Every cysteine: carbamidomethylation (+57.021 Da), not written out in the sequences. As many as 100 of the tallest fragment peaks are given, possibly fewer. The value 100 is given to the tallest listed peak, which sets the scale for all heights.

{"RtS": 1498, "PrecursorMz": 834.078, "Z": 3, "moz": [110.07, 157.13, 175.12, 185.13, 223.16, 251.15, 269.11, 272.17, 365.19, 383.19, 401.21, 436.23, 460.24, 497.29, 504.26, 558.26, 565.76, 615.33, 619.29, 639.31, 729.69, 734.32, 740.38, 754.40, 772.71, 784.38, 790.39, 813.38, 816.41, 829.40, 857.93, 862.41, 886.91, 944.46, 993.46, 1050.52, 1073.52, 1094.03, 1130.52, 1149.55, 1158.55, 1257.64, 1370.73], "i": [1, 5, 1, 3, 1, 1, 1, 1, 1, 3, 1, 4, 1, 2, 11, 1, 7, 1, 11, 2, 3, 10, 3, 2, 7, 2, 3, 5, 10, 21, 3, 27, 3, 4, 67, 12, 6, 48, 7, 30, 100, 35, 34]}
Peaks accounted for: 110.07 (H immonium); 157.13 (a2); 175.12 (y1); 185.13 (b2); 223.16 (IH-CO internal); 251.15 (IH internal); 269.11 (HM internal); 272.17 (y2); 383.19 (b4-H2O); 401.21 (b4); 504.26 (y4); 565.76 (y9²⁺); 615.33 (b6); 619.29 (y5); 729.69 (y18³⁺); 734.32 (y6); 754.40 (b13²⁺); 772.71 (y19³⁺); 829.40 (y13²⁺); 862.41 (y7); 886.91 (y14²⁺); 993.46 (y8); 1050.52 (y17²⁺); 1094.03 (y18²⁺); 1130.52 (y9); 1149.55 (y19-H2O²⁺); 1158.55 (y19²⁺); 1257.64 (b11); 1370.73 (b12)
Potential peptides: {"AIESITLDREEIHMKDDMTPR": "99%"}
Modifications: none; Calculated monoisotopic mass: 2499.2098 Da; Share of listed intensity explained: 91%; Bonds covered: 15 of 20; Observed mass: 2499.212 Da

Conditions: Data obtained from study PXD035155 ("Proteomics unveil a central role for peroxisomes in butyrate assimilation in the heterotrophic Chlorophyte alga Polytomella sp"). In terms of species, the sample is from Polytomella sp. SAG 198.80. The sample: strain: SAG 198.80; material: cells; medium: HBP medium with butyrate (1 gC/L); time: exponential growth phase. Protein digestion was performed with trypsin. The instrument used was Q Exactive HF.